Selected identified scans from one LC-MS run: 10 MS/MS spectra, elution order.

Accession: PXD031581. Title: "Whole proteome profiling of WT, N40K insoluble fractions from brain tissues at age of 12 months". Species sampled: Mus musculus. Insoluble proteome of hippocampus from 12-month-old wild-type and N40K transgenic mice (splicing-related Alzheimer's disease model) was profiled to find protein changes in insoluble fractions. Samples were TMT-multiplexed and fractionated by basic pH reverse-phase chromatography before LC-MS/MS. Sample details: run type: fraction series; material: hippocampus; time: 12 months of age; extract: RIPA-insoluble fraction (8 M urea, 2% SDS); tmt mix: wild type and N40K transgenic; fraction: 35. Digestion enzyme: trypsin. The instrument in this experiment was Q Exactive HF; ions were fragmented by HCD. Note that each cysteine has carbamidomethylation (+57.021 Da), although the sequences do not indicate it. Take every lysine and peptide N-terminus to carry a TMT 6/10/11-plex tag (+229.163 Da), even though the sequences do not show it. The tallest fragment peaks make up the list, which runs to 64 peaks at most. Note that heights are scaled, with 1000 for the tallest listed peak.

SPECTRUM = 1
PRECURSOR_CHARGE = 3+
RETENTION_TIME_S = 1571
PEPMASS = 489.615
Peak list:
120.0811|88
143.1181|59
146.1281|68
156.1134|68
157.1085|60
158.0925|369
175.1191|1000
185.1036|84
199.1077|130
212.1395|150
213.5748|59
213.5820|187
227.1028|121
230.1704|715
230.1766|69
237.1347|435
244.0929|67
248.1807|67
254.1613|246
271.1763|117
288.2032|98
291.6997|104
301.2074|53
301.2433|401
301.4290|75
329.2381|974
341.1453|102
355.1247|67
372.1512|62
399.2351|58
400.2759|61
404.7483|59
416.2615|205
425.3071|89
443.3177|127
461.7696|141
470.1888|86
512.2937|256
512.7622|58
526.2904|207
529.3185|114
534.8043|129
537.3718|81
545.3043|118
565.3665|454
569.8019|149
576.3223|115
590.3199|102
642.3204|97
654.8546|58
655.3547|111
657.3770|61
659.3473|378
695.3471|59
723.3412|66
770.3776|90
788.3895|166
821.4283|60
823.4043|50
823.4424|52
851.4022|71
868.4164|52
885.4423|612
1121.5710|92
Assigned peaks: {"175.1191": "y1", "329.2381": "b1", "230.1704": "intact tag", "885.4423": "y7", "565.3665": "b3-NH3", "301.2433": "a1", "659.3473": "y5", "158.0925": "y1-NH3", "254.1613": "int. PR", "526.2904": "b7 2+", "416.2615": "y3", "788.3895": "y6", "569.8019": "y9 2+", "461.7696": "b6 2+", "199.1077": "int. PE-CO", "227.1028": "int. PE", "545.3043": "y4", "271.1763": "y2-NH3", "291.6997": "b3 2+", "341.1453": "int. PEN", "590.3199": "b8 2+", "288.2032": "y2", "642.3204": "y5-NH3", "1121.5710": "y9-NH3", "770.3776": "y6-H2O", "470.1888": "int. PENE", "244.0929": "int. EN", "723.3412": "int. PRPENE", "372.1512": "int. NEQ", "157.1085": "y1-H2O", "404.7483": "b5 2+", "512.7622": "y8-NH3 2+", "399.2351": "y3-NH3", "868.4164": "y7-NH3"}
Putative IDs: {"VPRPENEQLR": "99%"}
Chemical formula: C60[13C]4H108N19[15N]O19
Bonds covered: 8 of 9
Protein: Protein LSM14 homolog A (Lsm14a, Q8K2F8)
Position in protein: 244-253
Organism: Mus musculus
Neutral mass: 1465.823 Da

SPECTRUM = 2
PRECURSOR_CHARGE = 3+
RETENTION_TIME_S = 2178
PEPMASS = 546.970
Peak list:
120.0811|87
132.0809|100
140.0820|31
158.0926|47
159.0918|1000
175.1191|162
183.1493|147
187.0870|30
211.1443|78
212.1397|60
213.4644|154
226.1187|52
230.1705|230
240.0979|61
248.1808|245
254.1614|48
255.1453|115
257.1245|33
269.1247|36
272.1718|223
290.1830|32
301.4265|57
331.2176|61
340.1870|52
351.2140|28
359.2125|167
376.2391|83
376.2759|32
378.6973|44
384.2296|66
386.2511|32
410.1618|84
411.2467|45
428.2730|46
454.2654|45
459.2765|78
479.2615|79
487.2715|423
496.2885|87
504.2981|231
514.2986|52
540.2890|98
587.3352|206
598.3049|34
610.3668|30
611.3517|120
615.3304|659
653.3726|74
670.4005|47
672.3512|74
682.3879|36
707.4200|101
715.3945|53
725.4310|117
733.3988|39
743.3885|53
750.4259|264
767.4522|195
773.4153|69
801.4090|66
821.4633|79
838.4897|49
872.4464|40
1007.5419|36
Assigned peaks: {"159.0918": "imm W", "615.3304": "b3", "487.2715": "b2", "750.4259": "y6-NH3", "230.1705": "intact tag", "272.1718": "y2", "587.3352": "a3", "767.4522": "y6", "359.2125": "b1", "175.1191": "y1", "183.1493": "int. PL-CO", "255.1453": "y2-NH3", "540.2890": "y4-NH3", "496.2885": "int. PLER", "821.4633": "y7-NH3", "459.2765": "a2", "211.1443": "int. PL", "653.3726": "y5-NH3", "773.4153": "a4", "384.2296": "y6 2+", "801.4090": "b4", "331.2176": "a1", "340.1870": "int. PLE", "838.4897": "y7", "254.1614": "y2-H2O", "158.0926": "y1-NH3", "670.4005": "y5", "428.2730": "y3", "411.2467": "y3-NH3", "872.4464": "b5", "1007.5419": "y8-NH3", "598.3049": "b3-NH3", "257.1245": "int. QQ"}
Putative IDs: {"EQQWAPLERPR": "99%"}
Chemical formula: C70[13C]4H116N21[15N]O20
Bonds covered: 9 of 10
Protein: Papilin (Papln, Q9EPX2)
Position in protein: 574-584
Organism: Mus musculus
Neutral mass: 1637.888 Da

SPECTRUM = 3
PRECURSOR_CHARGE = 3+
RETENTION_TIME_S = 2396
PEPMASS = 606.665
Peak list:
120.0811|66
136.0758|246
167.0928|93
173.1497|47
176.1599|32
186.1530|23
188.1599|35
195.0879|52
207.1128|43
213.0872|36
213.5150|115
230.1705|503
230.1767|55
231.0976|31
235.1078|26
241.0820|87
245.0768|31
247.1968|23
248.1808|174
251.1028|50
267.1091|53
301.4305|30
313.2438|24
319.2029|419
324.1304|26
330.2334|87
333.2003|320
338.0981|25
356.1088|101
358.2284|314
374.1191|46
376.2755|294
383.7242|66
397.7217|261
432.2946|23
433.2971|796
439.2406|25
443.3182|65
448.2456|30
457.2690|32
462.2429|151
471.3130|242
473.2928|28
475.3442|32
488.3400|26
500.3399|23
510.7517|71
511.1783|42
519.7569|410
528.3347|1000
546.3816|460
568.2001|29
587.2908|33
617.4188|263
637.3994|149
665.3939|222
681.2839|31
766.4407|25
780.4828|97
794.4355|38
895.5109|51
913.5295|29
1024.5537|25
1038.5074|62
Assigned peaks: {"528.3347": "b3", "433.2971": "y2", "230.1705": "intact tag", "546.3816": "y3", "519.7569": "b7 2+", "333.2003": "b4 2+", "358.2284": "b1", "376.2755": "y1", "617.4188": "y4", "397.7217": "b5 2+", "136.0758": "imm Y", "471.3130": "b2", "665.3939": "b4", "462.2429": "b6 2+", "637.3994": "a4", "356.1088": "int. EED-H2O", "780.4828": "y5", "167.0928": "int. GH-CO", "330.2334": "a1", "510.7517": "b7-H2O 2+", "443.3182": "a2", "1038.5074": "b7", "267.1091": "int. HE", "195.0879": "int. GH", "895.5109": "y6", "374.1191": "int. EED", "207.1128": "int. YA-CO", "511.1783": "int. HEED", "794.4355": "b5", "245.0768": "int. ED", "235.1078": "int. YA", "324.1304": "int. GHE", "1024.5537": "y7", "766.4407": "a5", "500.3399": "a3"}
Putative IDs: {"QLGHEEDYALGK": "99%"}
Chemical formula: C75[13C]8H130N18[15N]2O25
Bonds covered: 11 of 11
Protein: Beta-adrenergic receptor kinase 1 (Grk2, Q99MK8)
Position in protein: 546-557
Organism: Mus musculus
Neutral mass: 1816.973 Da

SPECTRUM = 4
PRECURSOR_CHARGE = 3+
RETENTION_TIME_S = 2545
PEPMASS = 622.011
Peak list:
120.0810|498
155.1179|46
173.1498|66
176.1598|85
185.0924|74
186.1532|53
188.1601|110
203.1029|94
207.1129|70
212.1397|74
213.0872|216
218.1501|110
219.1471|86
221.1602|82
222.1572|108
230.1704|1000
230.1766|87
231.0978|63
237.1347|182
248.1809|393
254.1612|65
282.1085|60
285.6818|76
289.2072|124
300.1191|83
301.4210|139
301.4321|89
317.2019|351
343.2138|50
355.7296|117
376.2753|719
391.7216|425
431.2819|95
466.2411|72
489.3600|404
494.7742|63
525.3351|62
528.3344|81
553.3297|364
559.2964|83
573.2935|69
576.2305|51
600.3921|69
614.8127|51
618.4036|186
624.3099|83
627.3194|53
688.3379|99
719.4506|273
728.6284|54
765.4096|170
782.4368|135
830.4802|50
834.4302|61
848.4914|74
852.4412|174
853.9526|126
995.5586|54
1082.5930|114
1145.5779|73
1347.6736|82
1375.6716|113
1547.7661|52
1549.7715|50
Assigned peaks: {"230.1704": "intact tag", "376.2753": "y1", "120.0810": "imm F", "391.7216": "b5 2+", "489.3600": "y2", "553.3297": "b3-NH3", "317.2019": "b1", "719.4506": "y4", "213.0872": "int. PD", "618.4036": "y3", "852.4412": "b6-NH3", "765.4096": "b5-NH3", "782.4368": "b5", "289.2072": "a1", "1082.5930": "y7", "1375.6716": "b10", "688.3379": "b10 2+", "203.1029": "int. ET-CO", "300.1191": "int. PDS", "1347.6736": "a10", "285.6818": "b3 2+", "185.0924": "int. PD-CO", "848.4914": "y5", "1145.5779": "b8", "466.2411": "int. PRPD", "600.3921": "y3-H2O", "573.2935": "b8 2+", "254.1612": "int. PR", "231.0978": "int. ET", "282.1085": "int. PDS-H2O", "995.5586": "y6", "614.8127": "b9-H2O 2+", "576.2305": "int. PDSFE", "830.4802": "y5-H2O"}
Putative IDs: {"SPRPDSFETEIK": "99%"}
Chemical formula: C77[13C]8H136N18[15N]2O26
Bonds covered: 9 of 11
Protein: Rab3 GTPase-activating protein non-catalytic subunit (Rab3gap2, Q8BMG7)
Position in protein: 566-577
Organism: Mus musculus
Neutral mass: 1863.011 Da

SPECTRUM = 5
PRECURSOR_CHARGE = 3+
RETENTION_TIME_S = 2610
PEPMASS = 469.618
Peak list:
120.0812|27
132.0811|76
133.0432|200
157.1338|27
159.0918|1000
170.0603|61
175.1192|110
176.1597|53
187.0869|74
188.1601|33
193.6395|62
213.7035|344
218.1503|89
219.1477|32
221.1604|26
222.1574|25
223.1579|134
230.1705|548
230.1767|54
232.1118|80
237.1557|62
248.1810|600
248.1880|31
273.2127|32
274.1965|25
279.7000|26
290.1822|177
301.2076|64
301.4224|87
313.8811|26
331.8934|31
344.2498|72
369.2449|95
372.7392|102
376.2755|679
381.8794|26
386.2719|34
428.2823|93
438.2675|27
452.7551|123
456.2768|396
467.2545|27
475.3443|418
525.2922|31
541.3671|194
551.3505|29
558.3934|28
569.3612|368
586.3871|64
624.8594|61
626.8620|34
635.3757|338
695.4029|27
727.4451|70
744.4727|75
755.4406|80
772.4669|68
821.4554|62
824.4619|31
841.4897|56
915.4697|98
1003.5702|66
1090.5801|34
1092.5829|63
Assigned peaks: {"159.0918": "imm W", "376.2755": "y1", "230.1705": "intact tag", "475.3443": "y2", "456.2768": "b2-NH3", "569.3612": "b3-NH3", "635.3757": "y3", "133.0432": "imm C(cam)", "915.4697": "b5-NH3", "755.4406": "b4-NH3", "744.4727": "a4", "772.4669": "b4", "586.3871": "b3", "237.1557": "b2 2+", "821.4554": "y4", "193.6395": "b1 2+", "386.2719": "b1", "558.3934": "a3"}
Putative IDs: {"RSLWCVK": "99%"}
Chemical formula: C58[13C]8H109N15[15N]2O14S
Bonds covered: 6 of 6
Protein: Transient receptor potential cation channel subfamily V member 2 (Trpv2, Q9WTR1)
Position in protein: 170-176
Organism: Mus musculus
Neutral mass: 1405.832 Da

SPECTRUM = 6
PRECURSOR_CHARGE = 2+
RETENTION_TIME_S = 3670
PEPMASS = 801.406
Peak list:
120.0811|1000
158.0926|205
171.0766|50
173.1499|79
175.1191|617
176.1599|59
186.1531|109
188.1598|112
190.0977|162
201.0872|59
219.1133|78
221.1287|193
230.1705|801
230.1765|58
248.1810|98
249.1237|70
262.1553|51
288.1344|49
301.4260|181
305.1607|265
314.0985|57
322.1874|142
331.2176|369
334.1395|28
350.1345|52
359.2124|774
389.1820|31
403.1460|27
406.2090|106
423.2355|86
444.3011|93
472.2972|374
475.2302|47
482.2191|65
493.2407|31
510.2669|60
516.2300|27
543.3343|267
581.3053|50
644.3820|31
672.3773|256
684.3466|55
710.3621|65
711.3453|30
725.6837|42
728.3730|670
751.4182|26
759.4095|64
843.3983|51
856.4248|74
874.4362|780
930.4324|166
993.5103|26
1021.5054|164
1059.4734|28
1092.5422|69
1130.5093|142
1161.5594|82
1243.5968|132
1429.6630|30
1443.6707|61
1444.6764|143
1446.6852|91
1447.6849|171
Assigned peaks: {"120.0811": "imm F", "230.1705": "intact tag", "874.4362": "b6", "359.2124": "b1", "728.3730": "y6", "175.1191": "y1", "472.2972": "b2", "331.2176": "a1", "543.3343": "b3", "305.1607": "y2-NH3", "672.3773": "b4", "158.0926": "y1-NH3", "221.1287": "int. TF-CO", "930.4324": "y8", "1021.5054": "b7", "1130.5093": "y10", "322.1874": "y2", "1243.5968": "y11", "406.2090": "y3-NH3", "444.3011": "a2", "423.2355": "y3", "1161.5594": "b9-H2O", "219.1133": "int. FA", "856.4248": "b6-H2O", "249.1237": "int. TF", "1092.5422": "b8", "710.3621": "y6-H2O", "759.4095": "b5", "510.2669": "y4", "201.0872": "int. AE", "350.1345": "int. SDF", "843.3983": "y7", "581.3053": "y5", "644.3820": "a4", "493.2407": "y4-NH3", "711.3453": "y6-NH3", "1059.4734": "y9", "334.1395": "int. DFA", "403.1460": "int. AESD", "993.5103": "a7"}
Putative IDs: {"ELAESDFASTFR": "99%"}
Chemical formula: C68[13C]4H109N16[15N]O24
Bonds covered: 11 of 11
Protein: COP9 signalosome complex subunit 7a (Cops7a, Q9CZ04)
Position in protein: 54-65
Organism: Mus musculus
Neutral mass: 1600.797 Da

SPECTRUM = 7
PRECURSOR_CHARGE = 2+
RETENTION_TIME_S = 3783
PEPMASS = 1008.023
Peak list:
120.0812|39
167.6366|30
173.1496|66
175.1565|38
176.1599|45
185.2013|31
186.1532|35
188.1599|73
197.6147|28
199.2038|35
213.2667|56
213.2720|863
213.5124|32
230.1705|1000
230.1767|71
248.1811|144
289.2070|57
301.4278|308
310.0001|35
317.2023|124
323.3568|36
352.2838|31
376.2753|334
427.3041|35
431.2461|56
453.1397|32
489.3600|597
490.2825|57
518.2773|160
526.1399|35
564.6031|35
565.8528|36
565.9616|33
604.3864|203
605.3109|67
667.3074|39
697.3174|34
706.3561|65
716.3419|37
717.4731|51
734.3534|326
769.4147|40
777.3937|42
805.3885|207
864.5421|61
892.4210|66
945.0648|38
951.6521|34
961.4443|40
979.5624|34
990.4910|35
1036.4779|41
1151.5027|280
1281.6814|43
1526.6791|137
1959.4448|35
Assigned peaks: {"230.1705": "intact tag", "489.3600": "y2", "376.2753": "y1", "734.3534": "b5", "1151.5027": "b10", "805.3885": "b6", "604.3864": "y3", "518.2773": "b3", "1526.6791": "b13", "317.2023": "b1", "605.3109": "b4", "892.4210": "b7", "706.3561": "a5", "864.5421": "y5", "289.2070": "a1", "490.2825": "a3", "431.2461": "b2", "717.4731": "y4", "1281.6814": "y10", "777.3937": "a6", "1036.4779": "b9", "961.4443": "b8-H2O", "120.0812": "imm F", "716.3419": "b5-H2O", "979.5624": "y6"}
Putative IDs: {"SNSSEASSGDFLDLK": "99%"}
Chemical formula: C80[13C]8H141N19[15N]2O32
Bonds covered: 13 of 14
Protein: Jupiter microtubule associated homolog 1 (Jpt1, P97825)
Position in protein: 85-99
Organism: Mus musculus
Neutral mass: 2014.031 Da

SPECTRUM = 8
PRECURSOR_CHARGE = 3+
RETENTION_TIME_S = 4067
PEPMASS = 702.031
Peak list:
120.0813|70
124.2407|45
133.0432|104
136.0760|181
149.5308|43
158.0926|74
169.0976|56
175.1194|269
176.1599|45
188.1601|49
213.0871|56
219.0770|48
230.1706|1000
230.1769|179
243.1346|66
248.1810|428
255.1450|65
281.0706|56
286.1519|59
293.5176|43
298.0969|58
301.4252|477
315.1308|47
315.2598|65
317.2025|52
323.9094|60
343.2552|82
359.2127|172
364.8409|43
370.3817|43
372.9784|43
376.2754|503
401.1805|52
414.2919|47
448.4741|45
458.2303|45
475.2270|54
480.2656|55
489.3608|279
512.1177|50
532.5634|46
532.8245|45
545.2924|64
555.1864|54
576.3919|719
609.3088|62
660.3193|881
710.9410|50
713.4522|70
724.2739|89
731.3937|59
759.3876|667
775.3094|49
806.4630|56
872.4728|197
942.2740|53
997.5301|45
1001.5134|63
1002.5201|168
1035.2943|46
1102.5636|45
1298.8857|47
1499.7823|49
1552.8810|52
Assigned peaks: {"230.1706": "intact tag", "660.3193": "b3", "576.3919": "y3", "759.3876": "b4", "376.2754": "y1", "489.3608": "y2", "872.4728": "b5", "359.2127": "b1", "1002.5201": "y6", "133.0432": "imm C(cam)", "713.4522": "y4", "243.1346": "int. LE", "545.2924": "b2", "1001.5134": "b6", "731.3937": "a4", "298.0969": "int. CH", "401.1805": "int. WDV", "1102.5636": "b7"}
Putative IDs: {"EWDVLETECHSLK": "99%"}
Chemical formula: C87[13C]8H148N20[15N]2O29S
Bonds covered: 11 of 12
Protein: Sarcolemmal membrane-associated protein (Slmap, Q3URD3)
Position in protein: 682-694
Organism: Mus musculus
Neutral mass: 2103.071 Da

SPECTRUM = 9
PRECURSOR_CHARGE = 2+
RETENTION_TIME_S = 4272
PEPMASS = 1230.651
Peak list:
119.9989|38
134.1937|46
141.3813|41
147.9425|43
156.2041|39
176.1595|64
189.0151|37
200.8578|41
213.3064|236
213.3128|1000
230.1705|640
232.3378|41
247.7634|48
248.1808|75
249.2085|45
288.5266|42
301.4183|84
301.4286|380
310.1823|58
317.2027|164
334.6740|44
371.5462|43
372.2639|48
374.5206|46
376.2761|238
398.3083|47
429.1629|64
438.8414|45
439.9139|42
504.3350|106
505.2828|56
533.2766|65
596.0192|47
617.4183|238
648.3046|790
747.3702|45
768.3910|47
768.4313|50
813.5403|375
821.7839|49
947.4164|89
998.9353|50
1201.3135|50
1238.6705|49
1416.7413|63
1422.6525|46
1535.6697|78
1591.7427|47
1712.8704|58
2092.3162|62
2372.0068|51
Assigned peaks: {"648.3046": "b4", "230.1705": "intact tag", "813.5403": "y5", "376.2761": "y1", "617.4183": "y3", "317.2027": "b1", "504.3350": "y2", "947.4164": "b7", "533.2766": "b3", "429.1629": "int. SEDP", "505.2828": "a3"}
Putative IDs: {"SSEDPSDEISSGNIPVLQK": "90%"}
Chemical formula: C99[13C]8H176N24[15N]2O39
Bonds covered: 8 of 18
Protein: E3 ubiquitin-protein ligase MIB1 (Mib1, Q80SY4)
Position in protein: 918-936
Organism: Mus musculus
Neutral mass: 2459.287 Da

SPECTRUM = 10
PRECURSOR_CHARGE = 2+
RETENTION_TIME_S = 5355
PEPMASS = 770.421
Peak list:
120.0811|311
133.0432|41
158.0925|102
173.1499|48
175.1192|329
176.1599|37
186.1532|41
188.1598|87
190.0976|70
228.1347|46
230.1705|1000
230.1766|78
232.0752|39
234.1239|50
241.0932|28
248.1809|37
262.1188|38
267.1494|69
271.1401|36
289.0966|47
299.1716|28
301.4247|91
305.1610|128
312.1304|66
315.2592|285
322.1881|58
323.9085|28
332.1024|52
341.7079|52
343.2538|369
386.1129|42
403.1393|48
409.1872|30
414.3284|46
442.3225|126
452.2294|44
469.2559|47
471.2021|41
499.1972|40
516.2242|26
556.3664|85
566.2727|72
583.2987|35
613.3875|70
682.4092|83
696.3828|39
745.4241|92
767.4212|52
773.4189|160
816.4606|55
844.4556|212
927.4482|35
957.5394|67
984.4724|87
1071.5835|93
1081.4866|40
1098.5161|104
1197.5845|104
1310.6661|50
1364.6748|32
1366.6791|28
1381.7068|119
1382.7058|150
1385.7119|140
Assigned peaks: {"230.1705": "intact tag", "343.2538": "b1", "175.1192": "y1", "120.0811": "imm F", "315.2592": "a1", "844.4556": "b6", "773.4189": "b5", "305.1610": "y2-NH3", "442.3225": "b2", "1098.5161": "y9", "1197.5845": "y10", "158.0925": "y1-NH3", "1071.5835": "b8", "745.4241": "a5", "984.4724": "y8", "556.3664": "b3", "566.2727": "y4-NH3", "613.3875": "b4", "957.5394": "b7", "322.1881": "y2", "816.4606": "a6", "332.1024": "int. NGC", "767.4212": "y6", "234.1239": "int. NF-CO", "403.1393": "int. NGCA", "469.2559": "y3", "289.0966": "int. GCA", "228.1347": "int. LN", "414.3284": "a2", "452.2294": "y3-NH3", "133.0432": "imm C(cam)", "1081.4866": "y9-NH3", "696.3828": "y5", "232.0752": "int. CA", "262.1188": "int. NF", "271.1401": "int. VNG", "583.2987": "y4", "927.4482": "y7", "409.1872": "int. NFF", "299.1716": "int. ALN"}
Putative IDs: {"LVNGCALNFFR": "99%"}
Chemical formula: C67[13C]4H111N18[15N]O17S
Bonds covered: 10 of 10
Protein: NADH dehydrogenase [ubiquinone] 1 alpha subcomplex subunit 8 (Ndufa8, Q9DCJ5)
Position in protein: 62-72
Organism: Mus musculus
Neutral mass: 1538.827 Da